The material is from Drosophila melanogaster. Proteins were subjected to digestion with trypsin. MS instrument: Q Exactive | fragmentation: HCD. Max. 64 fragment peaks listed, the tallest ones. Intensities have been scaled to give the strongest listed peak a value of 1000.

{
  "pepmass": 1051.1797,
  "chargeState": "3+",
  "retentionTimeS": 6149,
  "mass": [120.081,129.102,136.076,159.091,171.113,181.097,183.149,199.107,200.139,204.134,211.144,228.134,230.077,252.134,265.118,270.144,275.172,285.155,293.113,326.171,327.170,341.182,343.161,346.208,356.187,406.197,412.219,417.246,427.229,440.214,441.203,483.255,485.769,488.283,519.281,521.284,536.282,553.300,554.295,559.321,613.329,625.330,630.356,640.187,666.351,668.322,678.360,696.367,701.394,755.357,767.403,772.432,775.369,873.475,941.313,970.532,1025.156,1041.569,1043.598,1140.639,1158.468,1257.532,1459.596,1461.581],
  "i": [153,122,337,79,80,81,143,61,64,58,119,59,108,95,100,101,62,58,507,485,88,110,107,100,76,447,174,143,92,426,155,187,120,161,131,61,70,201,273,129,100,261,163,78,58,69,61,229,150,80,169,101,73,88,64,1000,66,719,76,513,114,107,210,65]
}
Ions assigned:
  204.134 y2
  275.172 y3
  346.208 y4
  417.246 y5
  488.283 y6
  559.321 y7
  630.356 y8
  701.394 y9
  772.432 y10
  873.475 y11
  970.532 y12
  485.769 y12^2+
  1041.569 y13
  521.284 y13^2+
  1140.639 y14
  293.113 b2
  406.197 b3
  519.281 b4
  666.351 b5
  1158.468 b9
  1257.532 b10
  1459.596 b12
  129.102 y1-H2O
  613.329 y8-NH3
  265.118 a2
  171.113 int(VA)
  181.097 int(PT-H2O)
  183.149 int(PL-CO)
  199.107 int(PT)
  200.139 int(NL-CO)
  211.144 int(PL)
  228.134 int(NL)
  230.077 int(DN)
  252.134 int(APT-H2O)
  270.144 int(APT)
  285.155 int(AAAA)
  326.171 int(DPL)
  341.182 int(APTA)
  343.161 int(LDN)
  412.219 int(PTAAA)
  440.214 int(PLDN)
  483.255 int(PTAAAA)
  553.300 int(PLDNL)
  120.081 immonium F
  136.076 immonium Y
Possible peptides:
1. YELLFM[+15.9949]DDDVSDPLDNLVAPTAAAAAAAAGK (firm, 99%)
Chemical formula: C138H215N33O49S
Calculated monoisotopic mass: 3150.5067 Da
Intensity explained: 80%
Backbone bonds with an ion: 20 of 30
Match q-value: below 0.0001
Protein's organism: Drosophila melanogaster
Residues whose order the peaks leave open: Y1-E2, M6-D9, S11-D12, P13-L17, G30-K31